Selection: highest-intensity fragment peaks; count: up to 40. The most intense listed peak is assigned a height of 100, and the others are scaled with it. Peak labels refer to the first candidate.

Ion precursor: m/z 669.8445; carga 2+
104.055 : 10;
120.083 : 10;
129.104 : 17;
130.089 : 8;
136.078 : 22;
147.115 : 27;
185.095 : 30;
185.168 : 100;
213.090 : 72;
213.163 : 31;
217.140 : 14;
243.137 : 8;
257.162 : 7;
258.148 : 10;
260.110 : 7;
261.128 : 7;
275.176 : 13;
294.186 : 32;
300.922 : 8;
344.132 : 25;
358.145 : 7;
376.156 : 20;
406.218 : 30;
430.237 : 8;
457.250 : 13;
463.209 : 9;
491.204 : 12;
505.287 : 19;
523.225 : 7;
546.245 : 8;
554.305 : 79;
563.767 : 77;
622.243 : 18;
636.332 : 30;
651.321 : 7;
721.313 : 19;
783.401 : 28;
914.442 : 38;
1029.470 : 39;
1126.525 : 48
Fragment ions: imm(M) = 104.06, imm(F) = 120.08, y1-H2O = 129.10, y1-NH3 = 130.09, y1 = 147.12, internal PD-CO = 185.10, a2 = 185.17, internal PD = 213.09, b2 = 213.16, y2-H2O = 257.16, y2-NH3 = 258.15, internal MQ = 260.11, y2 = 275.18, internal PDM = 344.13, y3 = 406.22, internal PDMF = 491.20, y4 = 505.29, y9++ = 563.77, internal PDMFM = 622.24, y5 = 636.33, internal PDMFMV = 721.31, y6 = 783.40, y7 = 914.44, y8 = 1029.47, y9 = 1126.53
Best hit: LVPDMFMVMQK [99%]
Formula: C60H99N13O15S3 | Mass error: +14.8 ppm | Share of listed intensity explained: 74% | Cleavages seen: 9 of 10 | Measured neutral mass: 1337.674 Da | Order taken from the database: L1-V2

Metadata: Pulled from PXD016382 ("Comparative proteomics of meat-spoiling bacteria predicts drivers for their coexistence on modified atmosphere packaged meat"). Recorded for this sample: material: bacterial cells; medium: meat simulation medium; time: exponential growth phase. The proteins were cleaved with trypsin. Instrument = Q Exactive HF-X; fragmentation = HCD.